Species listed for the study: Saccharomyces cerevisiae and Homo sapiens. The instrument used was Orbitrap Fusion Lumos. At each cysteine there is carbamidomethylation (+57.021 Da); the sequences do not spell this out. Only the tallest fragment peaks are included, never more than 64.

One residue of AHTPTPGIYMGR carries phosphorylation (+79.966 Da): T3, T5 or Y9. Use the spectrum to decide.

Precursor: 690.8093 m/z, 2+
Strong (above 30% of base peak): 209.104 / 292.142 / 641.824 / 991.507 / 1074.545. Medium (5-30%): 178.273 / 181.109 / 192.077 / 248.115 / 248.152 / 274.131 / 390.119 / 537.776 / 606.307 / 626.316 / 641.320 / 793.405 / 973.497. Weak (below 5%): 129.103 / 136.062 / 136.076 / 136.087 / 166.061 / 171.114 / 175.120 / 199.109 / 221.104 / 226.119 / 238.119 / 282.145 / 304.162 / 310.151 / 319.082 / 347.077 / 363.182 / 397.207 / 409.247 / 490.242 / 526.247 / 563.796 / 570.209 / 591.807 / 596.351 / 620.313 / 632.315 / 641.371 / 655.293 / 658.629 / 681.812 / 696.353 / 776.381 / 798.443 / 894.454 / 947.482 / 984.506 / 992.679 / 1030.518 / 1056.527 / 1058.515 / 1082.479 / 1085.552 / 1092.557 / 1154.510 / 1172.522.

A fit to b3 at 390.119, y8 at 894.454 and y9 at 991.507 is obtained with T3 and not with T5. b3 at 390.119, y7 at 793.405 and y9 at 991.507 will fit T3 but will not fit Y9. AHT[+79.9663]PTPGIYMGR, with T3 as the site.

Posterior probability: 0.99
Annotation: 136.076 (imm(Y)) | 171.114 (internal GI) | 175.120 (y1) | 181.109 (a2) | 199.109 (internal PT) | 209.104 (b2) | 292.142 (b3-H3PO4) | 319.082 (internal HT[+79.9663]) | 363.182 (y3) | 390.119 (b3) | 397.207 (y7^2) | 490.242 (b5-H3PO4) | 526.247 (y4) | 537.776 (y10-H3PO4^2) | 570.209 (b5-H2O) | 606.307 (y11-H3PO4^2) | 641.824 (precursor-H3PO4^2) | 655.293 (y11^2) | 681.812 (precursor-H2O^2) | 696.353 (y6) | 776.381 (y7-NH3) | 793.405 (y7) | 894.454 (y8) | 973.497 (y9-H2O) | 991.507 (y9) | 1074.545 (y10-H3PO4) | 1154.510 (y10-H2O) | 1172.522 (y10)